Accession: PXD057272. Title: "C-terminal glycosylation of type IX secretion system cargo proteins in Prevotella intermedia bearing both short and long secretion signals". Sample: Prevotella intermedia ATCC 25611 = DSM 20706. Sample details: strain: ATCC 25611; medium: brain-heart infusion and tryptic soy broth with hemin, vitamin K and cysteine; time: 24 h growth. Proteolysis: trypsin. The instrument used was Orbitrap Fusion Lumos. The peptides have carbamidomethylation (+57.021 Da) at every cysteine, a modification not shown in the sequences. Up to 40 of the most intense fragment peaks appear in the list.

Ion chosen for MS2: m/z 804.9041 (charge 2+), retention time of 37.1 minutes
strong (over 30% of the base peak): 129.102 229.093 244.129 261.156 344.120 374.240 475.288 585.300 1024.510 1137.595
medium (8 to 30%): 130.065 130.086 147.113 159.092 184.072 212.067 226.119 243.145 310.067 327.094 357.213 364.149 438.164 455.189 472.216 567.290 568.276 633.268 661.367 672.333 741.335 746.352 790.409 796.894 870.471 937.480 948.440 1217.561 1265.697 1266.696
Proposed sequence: NNDKISFEWTINK
Chance of being right: 99%
Mods: none
Formula: C72H109N19O23
Theoretical neutral mass: 1607.7944 Da
Explained intensity: 84%
Backbone bonds with an ion: 11 of 12
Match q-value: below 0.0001
Residues whose order the peaks leave open: none
What each peak is: y(2) (261.156), y(8) (1024.510), y(1)-H2O (129.102), b(5) (585.300), y(9) (1137.595), b(2) (229.093), y(4) (475.288), y(3) (374.240), y(2)-NH3 (244.129), b(3) (344.120), y(1) (147.113), Imm-W (159.092), b(2)-NH3 (212.067), b(4)-NH3 (455.189), y(5) (661.367), b(8) (948.440), b(3)-NH3 (327.094), b(4) (472.216), b(5)-NH3 (568.276), y(7) (937.480), y(2)-H2O (243.145), y(6) (790.409), b(5)-H2O (567.290), y(10) isotope (1266.696), y(10) (1265.697), b(10)-H2O (1217.561), y(1)-NH3 (130.086), b(6) (672.333), y(3)-NH3 (357.213), SFE internal (364.149)